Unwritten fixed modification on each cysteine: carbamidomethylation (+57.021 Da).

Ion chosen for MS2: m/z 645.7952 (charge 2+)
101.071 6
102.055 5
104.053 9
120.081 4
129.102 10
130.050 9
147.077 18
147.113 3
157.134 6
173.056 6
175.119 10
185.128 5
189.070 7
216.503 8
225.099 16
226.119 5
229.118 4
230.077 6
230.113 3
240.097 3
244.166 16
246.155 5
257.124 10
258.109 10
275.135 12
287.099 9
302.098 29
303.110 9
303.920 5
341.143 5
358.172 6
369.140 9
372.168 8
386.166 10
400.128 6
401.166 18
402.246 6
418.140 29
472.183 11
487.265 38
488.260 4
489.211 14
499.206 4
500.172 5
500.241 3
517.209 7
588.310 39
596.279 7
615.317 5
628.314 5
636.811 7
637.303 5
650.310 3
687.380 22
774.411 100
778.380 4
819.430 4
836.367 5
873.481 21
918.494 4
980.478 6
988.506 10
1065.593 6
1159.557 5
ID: DGEVVSEATQQQ [confident, 99%]
Theoretical neutral mass: 1289.5735 Da; Error: +1.8 ppm; Share of listed intensity explained: 19%; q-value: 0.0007; Protein: Desmin (Des, P31001); Location: 454-465; Precursor neutral mass: 1289.576 Da
Peak identities:
147.077,y1
275.135,y2
173.056,b2
302.098,b3
401.166,b4
130.050,y1-NH3
257.124,y2-H2O
258.109,y2-NH3
386.166,y3-NH3
101.071,immonium Q
102.055,immonium E

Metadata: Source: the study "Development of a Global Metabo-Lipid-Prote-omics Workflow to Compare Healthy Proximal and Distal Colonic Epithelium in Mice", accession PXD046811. Sample origin: Mus musculus. Conditions of this sample: genotype: wild type; health: healthy. Peptides were generated by digestion with trypsin. Instrument: Q Exactive HF-X, HCD.